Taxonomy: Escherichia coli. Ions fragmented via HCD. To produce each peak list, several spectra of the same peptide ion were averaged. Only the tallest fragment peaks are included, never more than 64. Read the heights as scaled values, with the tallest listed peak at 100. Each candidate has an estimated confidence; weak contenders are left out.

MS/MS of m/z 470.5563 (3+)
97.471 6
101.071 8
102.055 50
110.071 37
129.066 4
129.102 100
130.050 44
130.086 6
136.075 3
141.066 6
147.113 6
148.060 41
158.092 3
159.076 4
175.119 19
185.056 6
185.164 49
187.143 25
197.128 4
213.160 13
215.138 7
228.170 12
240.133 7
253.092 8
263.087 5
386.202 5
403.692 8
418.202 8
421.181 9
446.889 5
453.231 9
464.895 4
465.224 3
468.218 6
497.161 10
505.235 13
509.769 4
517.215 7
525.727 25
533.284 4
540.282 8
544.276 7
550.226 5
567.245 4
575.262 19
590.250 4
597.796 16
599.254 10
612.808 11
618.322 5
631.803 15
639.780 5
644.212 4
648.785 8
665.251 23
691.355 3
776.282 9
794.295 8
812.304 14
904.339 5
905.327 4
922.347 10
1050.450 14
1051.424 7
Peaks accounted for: {"y1": 148.060, "y2": 263.087, "y5": 644.212, "y7": 812.304, "y10²⁺": 599.254, "y11²⁺": 648.785, "b2": 213.160, "b9²⁺": 509.769, "b11²⁺": 631.803, "y1-H2O": 130.050, "y7-H2O": 794.295, "y8-H2O": 922.347, "y10-H2O²⁺": 590.250, "y11-H2O²⁺": 639.780, "a2": 185.164, "int. KEQ": 386.202, "int. PAHD": 421.181, "int. HDED": 497.161, "int. PAHDE": 550.226, "int. PAHDED": 665.251, "imm. Q": 101.071, "imm. E": 102.055, "imm. H": 110.071}
Top hit: IVKEQPAHDEDE
ID confidence: very high
PTMs: none; Molecular formula: C59H92N16O24; Monoisotopic mass: 1408.6470 Da; Source protein: UPF0053 inner membrane protein YoaE (yoaE, P0AEC0); Taxon: Escherichia coli